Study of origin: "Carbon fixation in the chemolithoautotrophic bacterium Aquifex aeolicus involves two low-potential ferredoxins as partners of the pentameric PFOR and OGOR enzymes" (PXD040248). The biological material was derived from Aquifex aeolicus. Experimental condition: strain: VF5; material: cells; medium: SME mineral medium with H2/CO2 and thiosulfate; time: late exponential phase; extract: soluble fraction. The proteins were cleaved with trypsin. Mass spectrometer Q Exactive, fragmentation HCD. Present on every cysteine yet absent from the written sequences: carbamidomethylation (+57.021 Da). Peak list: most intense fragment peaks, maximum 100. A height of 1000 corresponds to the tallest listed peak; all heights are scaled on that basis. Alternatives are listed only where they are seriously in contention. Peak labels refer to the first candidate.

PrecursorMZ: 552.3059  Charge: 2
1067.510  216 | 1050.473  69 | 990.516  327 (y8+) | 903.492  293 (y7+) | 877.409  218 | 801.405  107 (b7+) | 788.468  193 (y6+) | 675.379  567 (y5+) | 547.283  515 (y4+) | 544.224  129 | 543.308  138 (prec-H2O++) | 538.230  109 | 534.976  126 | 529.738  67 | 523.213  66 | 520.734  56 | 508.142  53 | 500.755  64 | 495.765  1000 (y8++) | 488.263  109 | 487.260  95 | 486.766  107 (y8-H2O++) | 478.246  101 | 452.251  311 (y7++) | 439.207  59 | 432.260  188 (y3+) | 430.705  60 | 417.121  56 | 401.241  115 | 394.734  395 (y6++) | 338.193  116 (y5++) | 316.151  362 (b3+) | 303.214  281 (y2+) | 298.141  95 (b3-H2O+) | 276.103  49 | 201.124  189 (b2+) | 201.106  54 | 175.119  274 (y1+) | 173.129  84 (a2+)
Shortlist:
1. ISDLKDEKR [0.99]
Monoisotopic mass: 1102.5982 Da
Error: -0.9 ppm
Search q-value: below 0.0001
Protein match: Adenylosuccinate synthetase (purA, O67321)
Neutral mass: 1102.597 Da
Order not shown by the fragments: none